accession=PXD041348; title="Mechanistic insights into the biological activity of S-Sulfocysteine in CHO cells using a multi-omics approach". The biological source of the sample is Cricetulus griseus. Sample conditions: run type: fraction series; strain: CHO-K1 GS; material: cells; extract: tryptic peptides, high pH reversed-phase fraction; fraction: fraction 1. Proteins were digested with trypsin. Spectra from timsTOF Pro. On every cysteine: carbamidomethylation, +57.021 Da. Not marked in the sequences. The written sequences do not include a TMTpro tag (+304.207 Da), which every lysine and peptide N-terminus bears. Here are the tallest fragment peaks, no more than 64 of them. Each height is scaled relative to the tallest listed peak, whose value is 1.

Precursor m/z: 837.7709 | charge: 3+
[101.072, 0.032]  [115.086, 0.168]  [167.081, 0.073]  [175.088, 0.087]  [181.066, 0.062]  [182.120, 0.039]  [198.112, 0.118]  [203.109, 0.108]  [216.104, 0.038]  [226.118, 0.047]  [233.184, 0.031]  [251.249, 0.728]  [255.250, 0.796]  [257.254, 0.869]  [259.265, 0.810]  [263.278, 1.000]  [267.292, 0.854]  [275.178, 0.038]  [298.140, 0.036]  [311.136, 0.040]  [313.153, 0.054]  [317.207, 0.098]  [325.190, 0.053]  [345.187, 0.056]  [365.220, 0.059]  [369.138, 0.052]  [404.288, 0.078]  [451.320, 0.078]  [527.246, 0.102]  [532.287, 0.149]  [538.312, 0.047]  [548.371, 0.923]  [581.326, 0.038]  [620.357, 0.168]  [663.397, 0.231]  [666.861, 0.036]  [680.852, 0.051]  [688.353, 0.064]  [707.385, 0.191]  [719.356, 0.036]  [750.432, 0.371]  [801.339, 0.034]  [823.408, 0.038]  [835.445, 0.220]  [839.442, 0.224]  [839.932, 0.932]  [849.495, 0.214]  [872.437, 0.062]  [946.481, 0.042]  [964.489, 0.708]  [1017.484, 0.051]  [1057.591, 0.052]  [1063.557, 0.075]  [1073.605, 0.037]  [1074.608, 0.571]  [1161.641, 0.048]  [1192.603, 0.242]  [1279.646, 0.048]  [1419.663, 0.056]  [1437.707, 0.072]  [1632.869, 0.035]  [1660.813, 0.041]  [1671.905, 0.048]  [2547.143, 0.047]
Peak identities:
451.320: y(1) +K
548.371: y(2) +P
663.397: y(3) +D
750.432: y(4) +S
849.495: y(5) +V
1074.608: y(7) +PQ
1161.641: y(8) +S
581.326: y(8)(2+)
946.481: y(15)(2+)
404.288: b(1) +V
620.357: b(3) +TD
707.385: b(4) +S
835.445: b(5) +Q
964.489: b(6) +E
1063.557: b(7) +V
1192.603: b(8) +E
1279.646: b(9) +S
1437.707: b(11) +AS
1057.591: y(7)-17
313.153: int(SPQ)
527.246: int(PQVSD)
101.072: Q immonium
Candidate sequences: {"VTDSQEVESASPQVSDPK": 0.99}
Molecular formula: C94[13C]14H177N23[15N]4O40
Theoretical neutral mass: 2510.2997 Da
Precursor mass error: -3.5 ppm
Matched intensity: 36%
Bonds covered: 15 of 17
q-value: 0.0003
Residues whose order the peaks leave open: T2-D3, P12-Q13